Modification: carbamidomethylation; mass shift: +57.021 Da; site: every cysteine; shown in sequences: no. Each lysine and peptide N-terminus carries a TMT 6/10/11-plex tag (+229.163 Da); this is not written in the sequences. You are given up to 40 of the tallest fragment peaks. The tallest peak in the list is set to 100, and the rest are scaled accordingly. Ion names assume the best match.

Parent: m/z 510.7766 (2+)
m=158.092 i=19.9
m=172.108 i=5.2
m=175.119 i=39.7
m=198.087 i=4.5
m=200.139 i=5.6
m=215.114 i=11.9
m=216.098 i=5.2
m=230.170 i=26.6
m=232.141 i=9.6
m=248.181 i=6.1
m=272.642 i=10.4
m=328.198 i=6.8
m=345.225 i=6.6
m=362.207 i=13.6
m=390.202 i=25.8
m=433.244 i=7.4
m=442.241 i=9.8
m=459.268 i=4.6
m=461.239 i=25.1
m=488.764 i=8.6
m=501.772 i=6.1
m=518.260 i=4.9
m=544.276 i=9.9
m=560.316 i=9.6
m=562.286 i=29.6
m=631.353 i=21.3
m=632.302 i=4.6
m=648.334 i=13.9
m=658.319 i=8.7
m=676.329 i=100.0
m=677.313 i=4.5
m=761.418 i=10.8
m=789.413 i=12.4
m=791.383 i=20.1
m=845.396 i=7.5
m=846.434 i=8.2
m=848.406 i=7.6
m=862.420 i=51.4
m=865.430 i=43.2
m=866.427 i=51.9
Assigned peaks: 175.12 = y1, 232.14 = y2, 345.23 = y3, 459.27 = y4, 560.32 = y5, 631.35 = y6, 390.20 = b1, 461.24 = b2, 562.29 = b3, 676.33 = b4, 789.41 = b5, 846.43 = b6, 158.09 = y1-NH3, 215.11 = y2-NH3, 328.20 = y3-NH3, 442.24 = y4-NH3, 544.28 = b3-H2O, 658.32 = b4-H2O, 362.21 = a1, 433.24 = a2, 648.33 = a4, 761.42 = a5, 501.77 = parent-H2O²⁺, 198.09 = internal-TN-H2O, 216.10 = internal-TN, 230.17 = whole tag
Proposed peptide: CATNIGR (confidence 0.99)
Mods: only the fixed ones | Formula: C38[13C]4H74N13[15N]O13S | Calculated mass: 1019.5385 Da | Mass error: +0.1 ppm | Matched intensity: 66% | Protein: AP-3 complex subunit beta (Ap3b2, A0ABK0LE23) | Measured neutral mass: 1019.539 Da | Order taken from the database: none

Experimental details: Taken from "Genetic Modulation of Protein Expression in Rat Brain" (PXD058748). The sample is from Rattus norvegicus. Experimental condition: material: whole brain. Proteolysis was carried out with trypsin. The instrument in this experiment was Orbitrap Fusion; ions were fragmented by HCD.